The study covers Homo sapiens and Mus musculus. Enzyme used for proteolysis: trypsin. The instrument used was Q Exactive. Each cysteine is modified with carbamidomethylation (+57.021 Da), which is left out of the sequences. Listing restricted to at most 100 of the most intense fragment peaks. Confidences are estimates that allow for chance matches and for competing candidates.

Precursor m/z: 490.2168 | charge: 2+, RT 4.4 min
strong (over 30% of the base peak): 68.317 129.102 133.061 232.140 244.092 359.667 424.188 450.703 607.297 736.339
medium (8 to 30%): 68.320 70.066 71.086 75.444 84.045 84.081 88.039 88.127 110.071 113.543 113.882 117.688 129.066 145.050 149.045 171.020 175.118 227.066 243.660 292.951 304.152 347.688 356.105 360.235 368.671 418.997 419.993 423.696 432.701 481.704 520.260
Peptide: DQESCKGR (confidence 0.99)
PTMs: only the fixed ones; Molecular formula: C36H62N14O16S; Error: +0.2 ppm; Share of listed intensity explained: 61%; Bond coverage: 7 of 7; Order taken from the database: none
Fragment annotation: {"244.092": "b2", "424.188": "y7-NH3^2", "736.339": "y6", "607.297": "y5", "232.140": "y2", "359.667": "y6-H2O^2", "227.066": "b2-NH3", "423.696": "y7-H2O^2", "84.081": "Imm-K-NH3", "432.701": "y7^2", "175.118": "y1", "520.260": "y4", "360.235": "y3", "88.039": "a1", "481.704": "precursor-NH3^2", "368.671": "y6^2", "304.152": "y5^2", "356.105": "b3-NH3", "84.045": "Imm-E-H2O"}